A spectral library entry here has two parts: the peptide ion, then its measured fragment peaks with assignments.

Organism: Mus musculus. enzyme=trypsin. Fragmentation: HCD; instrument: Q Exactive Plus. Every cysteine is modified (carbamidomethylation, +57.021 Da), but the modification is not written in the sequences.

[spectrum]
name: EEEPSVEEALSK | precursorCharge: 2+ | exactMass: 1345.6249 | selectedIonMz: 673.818
#m/e	relative abundance	assignment
101.071	20.1
102.055	62.5	a1
106.613	5.8
110.071	42.0
112.050	5.6
116.070	6.1
120.081	38.9
129.065	8.5
129.102	30.5	y1-H2O
130.050	11.7
130.086	14.3	y1-NH3
136.075	19.1
141.102	5.8
143.117	10.9
147.112	33.9	y1
155.092	5.3
157.097	16.8	internal PS-CO
158.092	6.9
159.076	8.3
159.091	15.0
159.112	13.4	internal SV-CO
167.081	16.9	internal PS-H2O
173.128	5.7	internal LS-CO
175.119	34.1
179.048	5.5
181.096	5.8
183.112	5.5	internal LS-H2O
185.092	21.6	internal PS
185.128	6.3	internal AL
187.107	5.4	internal SV
195.075	18.3
197.128	6.6
199.108	5.3	internal EP-CO
200.139	7.3
201.086	5.7	internal EA
201.123	13.2	internal LS
209.091	6.0	internal EP-H2O
213.086	29.1
213.159	5.5
214.154	7.3
215.138	7.6
216.135	6.0	y2-H2O
227.102	9.9	internal EP
228.133	9.6
231.097	44.8	a2
234.144	30.3	y2
241.081	66.9	b2-H2O
242.149	7.4
259.092	47.2	b2
263.102	8.8
266.124	5.1
266.150	8.1	internal PSV-H2O
284.160	5.8	internal PSV
286.174	10.1
330.125	10.6
347.228	12.6	y3
352.113	9.2
367.197	6.7
370.123	8.5	b3-H2O
375.234	5.3
386.245	6.0
395.190	7.8
413.201	8.8	internal EPSV
418.265	20.5	y4
471.254	5.9	y9-H2O(2+)
472.243	5.7
480.255	72.4	y9(2+)
511.219	5.5
524.235	6.6
536.197	5.5
542.240	10.5	internal PSVEE
547.307	22.0	y5
568.308	5.9
613.277	17.1
614.289	5.2
645.829	5.9
658.338	11.5	y6-H2O
664.845	5.9
676.349	50.3	y6
702.367	5.5
726.355	8.1
765.421	9.1
766.432	9.3
775.418	27.3	y7
776.410	6.8
813.390	6.0
844.429	7.0
847.459	6.0
858.416	6.1
859.424	6.3
862.450	47.8	y8
872.429	5.4
895.466	7.3
941.482	8.0
956.516	8.5
959.501	100.0	y9
1070.525	6.3	y10-H2O
1082.514	7.4
1083.532	6.6
1088.544	9.5	y10
Match probability: 99%

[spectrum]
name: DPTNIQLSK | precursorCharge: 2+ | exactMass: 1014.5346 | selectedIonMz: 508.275
#m/e	relative abundance	assignment
71.069	3.4
72.081	13.2
74.060	33.7	imm. T
84.045	25.1	imm. Q-NH3
84.081	23.8	imm. K-NH3
86.097	71.1	imm. L/I
88.039	13.8	a1
97.471	4.3
101.071	10.3	imm. Q
102.055	3.3
110.071	10.9
125.070	9.1
129.066	3.3
129.102	44.1	y1-H2O
130.086	22.2	y1-NH3
136.075	22.9
147.112	44.3	y1
159.076	3.6
167.081	11.0
171.112	13.9	internal PT-CO
175.119	4.6
181.097	3.8	internal PT-H2O
185.091	100.0	a2
187.108	15.9
195.075	9.8	b2-H2O
196.059	4.5
198.086	5.3	internal TN-H2O
199.107	18.0	internal PT
200.139	8.7	internal NI-CO
201.123	3.4	internal LS
213.086	39.5	b2
214.154	3.4	internal IQ-CO
215.138	3.5
216.098	19.0	internal TN
216.133	15.4	y2-H2O
227.102	4.5
228.133	3.8	internal NI
234.144	78.3	y2
242.149	19.1	internal IQ
252.097	5.2
278.113	9.8
278.165	3.4
279.097	14.9
296.122	18.7	b3-H2O
298.138	3.2
311.169	11.7	internal TNI-H2O
313.150	3.9	internal PTN
314.133	15.0	b3
329.181	15.5	internal TNI
329.215	3.8	y3-H2O
347.227	46.2	y3
351.128	4.9
355.233	3.2	internal IQL
356.192	16.4	internal NIQ
393.225	2.8	y7-H2O(2+)
410.163	5.2	b4-H2O
411.150	2.8	b4-NH3
417.957	2.6
419.190	8.4
427.236	2.7
428.176	10.8	b4
438.726	2.8
441.203	2.8
442.252	3.1
445.249	2.9
450.758	33.2	y8(2+)
457.230	4.3
457.282	6.8
458.261	31.3	y4-NH3
467.220	2.5
469.268	3.9
475.286	33.6	y4
490.242	2.9
490.753	4.4
491.247	11.1
499.758	2.9	p-NH3(2+)
524.233	3.3	b5-NH3
541.255	9.6	b5
555.319	11.0
558.331	4.0
570.314	4.1
582.206	18.6
588.368	38.7	y5
598.346	3.7
626.358	11.8
648.306	5.4
652.294	3.1	b6-NH3
657.407	3.1
669.319	3.0	b6
685.382	4.9	y6-NH3
702.412	50.0	y6
755.405	6.9
785.442	8.9	y7-H2O
786.435	5.3	y7-NH3
803.460	55.0	y7
804.446	14.6
813.435	3.1
881.385	3.7
940.531	2.6
1016.401	3.3
Match probability: 99%

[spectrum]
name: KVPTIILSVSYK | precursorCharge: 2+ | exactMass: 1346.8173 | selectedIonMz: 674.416
#m/e	relative abundance	assignment
97.470	5.6
101.071	16.8
102.055	11.1
104.053	7.2
110.071	40.9
115.087	3.5
120.081	27.7
127.086	5.7
129.066	3.6
129.102	100.0	y1-H2O
130.066	3.9
130.086	11.5	y1-NH3
133.043	5.8
136.075	44.1	imm. Y
141.102	4.4
143.081	4.9
143.118	6.4
147.077	4.2
147.112	19.2	y1
155.081	5.7
157.133	5.0
158.093	4.0
159.092	8.7
159.112	7.6
167.092	4.7
169.097	3.7
169.134	4.1
171.112	12.8
173.128	8.1
175.119	18.8
181.096	9.4
183.113	3.8
183.149	9.3
185.092	4.2
185.128	5.7
185.164	4.9
187.071	7.5
187.107	4.7
187.144	5.1
193.097	4.0
197.128	6.0
199.107	13.1
199.180	9.3
200.102	11.2
200.140	4.1
201.087	12.3
201.123	11.3
210.160	3.5	b2-H2O
211.144	4.0	b2-NH3
214.119	6.2
215.138	7.9
218.114	3.8
223.109	4.0
227.175	7.4
228.170	6.2	b2
240.134	6.1
242.150	5.6
242.185	11.5
243.132	5.8
244.165	4.9
249.160	9.1
257.140	6.5
260.197	6.2
270.182	4.0
277.155	4.8
285.133	7.1
288.203	4.5
294.182	6.6	internal PTI-H2O
312.193	7.5	internal PTI
317.219	3.8
343.161	5.7
358.179	3.8
397.207	5.7	y3
415.199	7.7
425.276	6.8	internal PTII
460.219	5.0
517.281	5.6
560.836	13.4	y10(2+)
583.308	9.4	y5
657.354	3.8
690.336	6.0
693.318	4.4
696.391	12.9	y6
707.301	4.2
765.911	4.6
766.419	5.9
806.401	4.6
809.474	16.4	y7
820.384	5.6
822.385	4.1
871.410	4.7
878.447	3.7
919.426	6.1
922.559	14.0	y8
949.416	5.1
1023.610	10.0	y9
1062.508	4.4
1064.535	11.6
1120.661	27.6	y10
1211.602	4.4
Match probability: 99%

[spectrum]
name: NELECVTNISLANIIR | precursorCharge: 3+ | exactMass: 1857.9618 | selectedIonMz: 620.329
#m/e	relative abundance	assignment
129.066	4.4
129.102	22.1
130.086	9.2
132.101	9.1
133.043	21.0	imm. C(cam)
136.075	20.8
143.118	10.7
147.112	13.3
157.133	5.7
158.092	4.3	y1-NH3
159.091	7.1
171.076	8.0
171.113	5.4
173.092	5.7
173.128	15.1
175.118	29.5	y1
183.112	8.4
187.144	4.9
189.123	5.2
197.128	4.6
198.087	4.4
199.071	6.5
199.179	6.3
200.138	6.3
201.087	4.3
201.123	17.9
207.111	8.9
215.138	8.1
216.097	21.3	a2
217.133	11.0
219.079	7.9
221.127	7.6
226.082	7.5	b2-H2O
227.175	4.7
228.133	9.0
229.118	7.5
233.164	19.8
243.133	6.7
244.092	22.4	b2
245.128	22.6
247.075	9.4
248.069	13.6
249.122	11.7
261.159	15.2
262.137	7.4
271.176	5.1	y2-NH3
274.121	8.7
275.106	4.6
288.202	8.5	y2
292.131	17.5
299.171	7.2	internal LAN
312.157	5.0
343.145	4.3	internal CVT-H2O
348.193	6.1
357.176	14.2	b3
358.215	6.7
360.160	4.5
361.156	4.8	internal CVT
375.223	9.7
376.226	11.8
379.165	4.6
403.162	10.3	internal LEC
450.280	10.5
473.238	11.2
474.239	17.9
486.216	10.8	b4
488.202	5.2
489.272	4.7
515.329	22.7	y4
523.295	7.9
555.248	4.2
563.365	7.9
586.365	56.2	y5
602.337	6.8
646.241	10.9
652.327	6.0
654.312	5.1
680.327	4.8
699.448	41.7	y6
723.395	32.1
745.315	7.3	b6
748.347	7.4
765.419	8.2
766.420	10.7
786.481	100.0	y7
799.399	5.4
814.948	4.3
817.421	5.1
836.484	11.3
878.489	4.9
879.501	8.2
887.433	5.0
899.569	15.1	y8
908.428	10.8
993.535	5.4
1013.607	13.7	y9
1021.512	8.4
1097.639	4.6
1114.668	7.0
1127.575	4.4
Match probability: 99%

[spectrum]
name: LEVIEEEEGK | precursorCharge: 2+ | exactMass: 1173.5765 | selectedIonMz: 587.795
#m/e	relative abundance	assignment
84.045	21.4	imm. E-H2O
84.081	39.3	imm. K-NH3
86.097	100.0	imm. L/I
88.040	5.2
101.071	15.6
102.055	18.2	imm. E
104.053	5.6
110.071	34.7
120.081	15.0
127.086	4.5
129.066	5.1
129.102	39.4	y1-H2O
130.086	25.5	y1-NH3
133.042	5.7
136.075	42.4
141.065	4.7
141.102	10.5
143.117	8.3
147.112	38.3	y1
155.081	5.4
157.133	7.1
158.092	6.3
159.076	4.8
159.091	24.3
159.112	4.7
169.096	4.8
171.112	21.4
173.128	4.8
175.119	28.3
183.112	5.1
185.164	12.5
186.086	6.6
186.122	8.0	y2-H2O
187.106	7.4	y2-NH3
187.143	13.1
195.088	9.7
197.128	4.8
199.070	5.5
199.107	11.6
199.143	5.5
200.139	10.8
201.123	8.8
204.133	8.9	y2
213.086	5.8
213.159	9.2
215.104	5.7
215.138	34.0	a2
216.097	8.1
217.081	8.6
228.133	4.7
230.112	4.5
234.143	6.3
241.081	6.5
243.133	51.3	b2
244.091	5.8
246.180	7.7
247.109	8.6
260.196	9.6
272.172	5.1
286.140	4.8
314.170	14.9
315.166	6.6	y3-H2O
342.202	17.8	b3
413.235	5.6
462.216	5.3	y4
469.276	12.0
488.752	5.4
501.214	8.1	internal IEEE
505.279	5.1
506.802	5.1
520.803	9.7
537.277	14.7
562.324	6.7
565.988	13.7
566.321	11.2	b5-H2O
566.658	8.5
591.258	7.3	y5
594.321	7.4
607.272	4.8
660.303	15.5
675.365	11.3
702.292	6.1	y6-H2O
705.360	4.8
710.382	5.7
718.889	9.4
719.377	4.8
720.301	15.2	y6
733.360	4.7
735.324	5.4
761.431	7.3
773.384	8.9
818.399	4.5
833.386	14.9	y7
846.438	5.3
864.359	4.9
912.503	9.9
932.454	15.8	y8
959.462	5.2
976.495	11.1
1001.418	5.4
Match probability: 99%